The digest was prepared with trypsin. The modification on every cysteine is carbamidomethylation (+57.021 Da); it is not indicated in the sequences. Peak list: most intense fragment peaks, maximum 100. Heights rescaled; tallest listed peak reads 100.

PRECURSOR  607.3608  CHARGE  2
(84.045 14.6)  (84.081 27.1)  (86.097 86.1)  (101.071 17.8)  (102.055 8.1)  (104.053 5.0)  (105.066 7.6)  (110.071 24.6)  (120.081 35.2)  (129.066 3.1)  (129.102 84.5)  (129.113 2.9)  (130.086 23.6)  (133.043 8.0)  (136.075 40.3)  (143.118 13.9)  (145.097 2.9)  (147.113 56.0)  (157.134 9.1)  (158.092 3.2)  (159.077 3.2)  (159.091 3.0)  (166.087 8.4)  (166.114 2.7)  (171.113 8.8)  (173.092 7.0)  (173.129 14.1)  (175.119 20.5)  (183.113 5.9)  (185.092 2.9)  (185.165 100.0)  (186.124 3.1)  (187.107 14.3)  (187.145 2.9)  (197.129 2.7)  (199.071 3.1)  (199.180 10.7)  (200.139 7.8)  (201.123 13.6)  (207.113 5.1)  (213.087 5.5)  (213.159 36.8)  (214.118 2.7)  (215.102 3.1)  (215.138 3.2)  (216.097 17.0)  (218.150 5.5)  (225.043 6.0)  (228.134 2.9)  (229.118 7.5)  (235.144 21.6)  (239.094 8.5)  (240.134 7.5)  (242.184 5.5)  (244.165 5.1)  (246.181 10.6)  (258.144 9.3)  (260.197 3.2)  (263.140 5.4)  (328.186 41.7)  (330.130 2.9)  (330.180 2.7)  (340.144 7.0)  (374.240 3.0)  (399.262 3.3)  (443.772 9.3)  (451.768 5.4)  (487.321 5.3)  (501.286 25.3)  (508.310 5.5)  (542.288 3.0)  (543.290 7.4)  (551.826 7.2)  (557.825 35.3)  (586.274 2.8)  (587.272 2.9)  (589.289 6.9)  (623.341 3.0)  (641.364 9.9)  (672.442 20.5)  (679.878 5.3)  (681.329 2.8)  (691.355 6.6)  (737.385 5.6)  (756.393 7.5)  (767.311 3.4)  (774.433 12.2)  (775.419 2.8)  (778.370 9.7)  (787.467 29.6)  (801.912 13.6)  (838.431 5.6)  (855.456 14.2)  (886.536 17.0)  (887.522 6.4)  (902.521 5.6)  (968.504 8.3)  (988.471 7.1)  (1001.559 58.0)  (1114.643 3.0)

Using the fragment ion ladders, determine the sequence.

Given a precursor m/z of 607.3608 and a charge of 2+, the neutral mass equals 1212.707 Da.

y series (read from the C-terminus; start 19.018, water plus a proton):
y1 147.113: +128.095 = K
y2 246.181: +99.068 = V
y4 487.321: +241.140 = possibly L/I + Q
y6 672.442: +185.121 = possibly G + K
y7 787.467: +115.025 = D
y8 886.536: +99.069 = V
y9 1001.559: +115.023 = D
y10 1114.643: +113.084 = L/I
What is left from the last y ion to MH+: 99.07 = V

Stepping through the b ions from the N-terminus, beginning from a proton (1.007):
b2 213.159: +212.152 = possibly L/I + V
b3 328.186: +115.027 = D
b5 542.288: +214.102 = possibly D + V
b? 855.456: +313.168 = a gap that this step does not resolve
Final b -> MH+ less water: 340.25 = a gap that this step does not resolve

Joining the ladders at b 855.456 and y 487.321: 128.06 = Q
Joining the ladders at b 855.456 and y 246.181: 113.08 = L/I

These steps get as far as VLDVD(185.121 Da)QLVK, leaving the gaps open. Mass does not tell L from I, so L stands for either.

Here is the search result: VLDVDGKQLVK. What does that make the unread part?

185.121 = GK (calculated 185.116)
Total: 1212.708 Da calculated, 1212.707 Da from the precursor.

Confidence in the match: very high
Annotated peaks: immonium Q-NH3 84.045, immonium K-NH3 84.081, immonium L/I 86.097, immonium Q 101.071, y1-H2O 129.102, y1-NH3 130.086, y1 147.113, a2 185.165, internal GK 186.124, internal DV-CO 187.107, internal LD-CO 201.123, b2 213.159, internal DV 215.102, internal LD 229.118, y2 246.181, b3 328.186, internal DVD 330.130, y8(2+) 443.772, y4 487.321, y9(2+) 501.286, b5 542.288, y10(2+) 557.825, y6 672.442, y7 787.467, b8-NH3 838.431, b8 855.456, y8 886.536, y9 1001.559, y10 1114.643